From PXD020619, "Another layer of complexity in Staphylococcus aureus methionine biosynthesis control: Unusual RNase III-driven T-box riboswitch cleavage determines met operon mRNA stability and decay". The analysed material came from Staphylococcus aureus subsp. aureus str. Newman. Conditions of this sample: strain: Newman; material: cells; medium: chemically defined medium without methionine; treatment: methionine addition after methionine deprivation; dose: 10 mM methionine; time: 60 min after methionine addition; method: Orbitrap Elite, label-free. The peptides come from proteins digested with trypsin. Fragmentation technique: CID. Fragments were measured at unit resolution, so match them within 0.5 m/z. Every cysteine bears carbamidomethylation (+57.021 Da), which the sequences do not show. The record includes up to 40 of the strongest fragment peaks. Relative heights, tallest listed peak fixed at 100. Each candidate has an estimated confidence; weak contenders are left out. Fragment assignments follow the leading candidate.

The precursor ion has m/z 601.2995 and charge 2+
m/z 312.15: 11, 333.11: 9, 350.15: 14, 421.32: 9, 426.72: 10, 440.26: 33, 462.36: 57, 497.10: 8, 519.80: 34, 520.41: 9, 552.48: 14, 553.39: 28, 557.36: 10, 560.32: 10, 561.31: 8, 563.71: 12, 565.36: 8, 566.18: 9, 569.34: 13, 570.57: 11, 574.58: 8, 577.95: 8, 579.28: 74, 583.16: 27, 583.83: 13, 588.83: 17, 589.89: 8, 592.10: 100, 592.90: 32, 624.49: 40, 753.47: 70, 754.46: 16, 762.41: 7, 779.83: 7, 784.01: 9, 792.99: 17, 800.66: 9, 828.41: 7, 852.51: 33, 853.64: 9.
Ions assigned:
* 312.15 = y2 +HR
* 440.26 = y3 +Q
* 553.39 = y4 +I
* 624.49 = y5 +A
* 753.47 = y6 +E
* 852.51 = y7 +V
* 426.72 = y7^2
* 462.36 = y8^2 +A
* 519.80 = y9^2 +N(deam)
* 350.15 = b3 +YN(deam)A
* 762.41 = b7
* 333.11 = b3-NH3
* 560.32 = b5-H2O
* 421.32 = a4
* 592.10 = precursor-H2O^2
* 754.46 = y6 iso1
* 853.64 = y7 iso1
Peptide call: YN(deam)AVEAIQHR
Posterior probability: 98%
Alternatives: none
Modified residues: deamidation on N2 | Elemental formula: C52H80N16O17 | Calculated mass: 1200.5887 Da | Precursor mass error: -3.6 ppm | Explained intensity: 59% | Cleavages seen: 8 of 9 | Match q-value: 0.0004 | Protein: D-alanine aminotransferase (dat, P63511) | Residues: 163-172 | Protein's organism: Staphylococcus aureus | Neutral mass: 1200.584 Da